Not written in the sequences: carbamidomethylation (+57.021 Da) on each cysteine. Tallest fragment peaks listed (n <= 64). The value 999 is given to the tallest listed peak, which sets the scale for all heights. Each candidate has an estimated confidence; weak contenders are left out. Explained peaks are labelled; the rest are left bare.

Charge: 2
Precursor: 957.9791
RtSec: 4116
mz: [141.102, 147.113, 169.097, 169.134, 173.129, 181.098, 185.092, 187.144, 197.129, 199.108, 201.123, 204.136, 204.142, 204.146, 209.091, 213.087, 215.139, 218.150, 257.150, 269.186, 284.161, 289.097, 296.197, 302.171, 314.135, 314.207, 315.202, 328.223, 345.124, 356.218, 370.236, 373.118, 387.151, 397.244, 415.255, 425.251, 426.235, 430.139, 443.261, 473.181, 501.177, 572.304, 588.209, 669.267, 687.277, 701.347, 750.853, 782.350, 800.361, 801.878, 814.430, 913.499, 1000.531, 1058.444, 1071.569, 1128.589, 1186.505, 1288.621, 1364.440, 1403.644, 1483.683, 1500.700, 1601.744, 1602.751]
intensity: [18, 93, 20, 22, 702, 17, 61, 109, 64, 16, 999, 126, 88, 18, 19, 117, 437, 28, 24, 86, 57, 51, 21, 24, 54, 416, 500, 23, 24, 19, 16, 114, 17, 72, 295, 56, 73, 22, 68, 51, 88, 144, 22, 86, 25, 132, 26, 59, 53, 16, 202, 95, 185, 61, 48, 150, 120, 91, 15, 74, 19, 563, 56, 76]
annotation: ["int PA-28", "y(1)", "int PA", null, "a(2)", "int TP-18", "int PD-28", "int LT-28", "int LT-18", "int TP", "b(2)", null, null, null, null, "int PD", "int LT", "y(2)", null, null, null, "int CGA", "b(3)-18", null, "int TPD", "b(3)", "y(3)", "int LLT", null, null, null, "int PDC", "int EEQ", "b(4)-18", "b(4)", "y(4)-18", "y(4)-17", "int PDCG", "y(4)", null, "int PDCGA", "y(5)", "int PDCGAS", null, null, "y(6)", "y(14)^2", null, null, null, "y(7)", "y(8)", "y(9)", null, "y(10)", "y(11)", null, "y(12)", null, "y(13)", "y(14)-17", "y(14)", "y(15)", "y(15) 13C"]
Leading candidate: SLLTPDCGASVLEEQPAK
Est. probability: 99%
Chemical formula: C81H135N21O30S | Explained intensity: 86% | Bonds covered: 16 of 17 | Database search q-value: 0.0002 | Observed mass: 1913.944 Da

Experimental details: The digesting enzyme was trypsin. Instrument | Q Exactive.